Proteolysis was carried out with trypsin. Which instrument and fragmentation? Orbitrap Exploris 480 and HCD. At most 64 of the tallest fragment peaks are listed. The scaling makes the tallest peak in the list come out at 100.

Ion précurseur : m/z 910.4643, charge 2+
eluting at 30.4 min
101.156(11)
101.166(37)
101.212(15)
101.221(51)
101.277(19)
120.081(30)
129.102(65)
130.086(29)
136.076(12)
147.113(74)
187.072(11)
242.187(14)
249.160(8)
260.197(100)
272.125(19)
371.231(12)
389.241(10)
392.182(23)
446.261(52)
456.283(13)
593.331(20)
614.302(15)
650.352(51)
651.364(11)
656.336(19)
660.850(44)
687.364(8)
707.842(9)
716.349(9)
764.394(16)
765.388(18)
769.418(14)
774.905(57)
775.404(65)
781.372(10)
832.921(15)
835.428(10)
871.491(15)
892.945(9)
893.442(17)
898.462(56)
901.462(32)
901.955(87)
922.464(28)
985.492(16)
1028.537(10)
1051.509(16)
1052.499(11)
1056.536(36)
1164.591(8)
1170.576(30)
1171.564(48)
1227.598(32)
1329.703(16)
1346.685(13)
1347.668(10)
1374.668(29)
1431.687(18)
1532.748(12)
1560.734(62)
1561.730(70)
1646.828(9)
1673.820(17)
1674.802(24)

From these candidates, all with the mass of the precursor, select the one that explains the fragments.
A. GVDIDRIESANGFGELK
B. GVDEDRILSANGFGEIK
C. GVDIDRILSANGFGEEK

Choice A (GVDIDRIESANGFGELK). Compare the matched b and y ions: 27 for A, 22 for B and 9 for C.

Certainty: very high
Identified fragments:
147.113 y1
260.197 y2
389.241 y3
446.261 y4
593.331 y5
650.352 y6
764.394 y7
835.428 y8
922.464 y9
1051.509 y10
1164.591 y11
660.850 y12^2
774.905 y14^2
272.125 b3
656.336 b6
769.418 b7
898.462 b8
985.492 b9
1056.536 b10
1170.576 b11
1227.598 b12
614.302 b12^2
1374.668 b13
1431.687 b14
716.349 b14^2
1560.734 b15
1673.820 b16
130.086 y1-NH3
242.187 y2-H2O
371.231 y3-H2O
129.102 a2
1028.537 a10
901.462 parent-H2O^2
901.955 parent-NH3^2
187.072 int GE
120.081 imm F
775.404 y14^2 iso1
1561.730 b15 iso1